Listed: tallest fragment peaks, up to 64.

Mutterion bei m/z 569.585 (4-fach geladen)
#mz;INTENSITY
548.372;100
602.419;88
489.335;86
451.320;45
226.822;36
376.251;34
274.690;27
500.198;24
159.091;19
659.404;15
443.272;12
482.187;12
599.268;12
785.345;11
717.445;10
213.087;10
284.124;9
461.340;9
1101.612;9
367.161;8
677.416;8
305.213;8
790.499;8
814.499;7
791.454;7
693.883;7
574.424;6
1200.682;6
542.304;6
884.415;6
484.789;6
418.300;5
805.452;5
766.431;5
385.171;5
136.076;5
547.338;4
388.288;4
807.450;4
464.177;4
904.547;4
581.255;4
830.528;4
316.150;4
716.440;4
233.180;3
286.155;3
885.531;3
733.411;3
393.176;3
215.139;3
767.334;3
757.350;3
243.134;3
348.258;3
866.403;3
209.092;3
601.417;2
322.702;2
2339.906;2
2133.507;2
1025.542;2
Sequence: (+304.21)-ALLPDATDVWVIEPK(+304.21) (near certain)
PTMs: a TMTpro tag on the N-terminus and a TMTpro tag on K15
Cleavages seen: 11 of 14
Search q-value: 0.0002
Residues the ladder does not order: P4-D5, T7-D8, W10-V11
Annotation: 548.37 is y2 | 602.42 is b3 | 489.34 is b2 | 451.32 is y1 | 376.25 is b1 | 274.69 is y2++ | 500.20 is int. PDATD | 159.09 is imm W | 659.40 is y3-H2O | 599.27 is int. PDATDV | 213.09 is int. PD | 284.12 is int. PDA | 461.34 is a2 | 1101.61 is b8 | 677.42 is y3 | 305.21 is cleaved tag | 790.50 is y4 | 814.50 is b5 | 574.42 is a3 | 1200.68 is b9 | 385.17 is int. PDAT | 316.15 is int. TDV | 286.16 is int. VW | 885.53 is b6 | 215.14 is int. IE-CO | 243.13 is int. IE | 348.26 is a1

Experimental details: Proteins were subjected to digestion with trypsin. The experiment used Orbitrap Fusion Lumos as its mass spectrometer.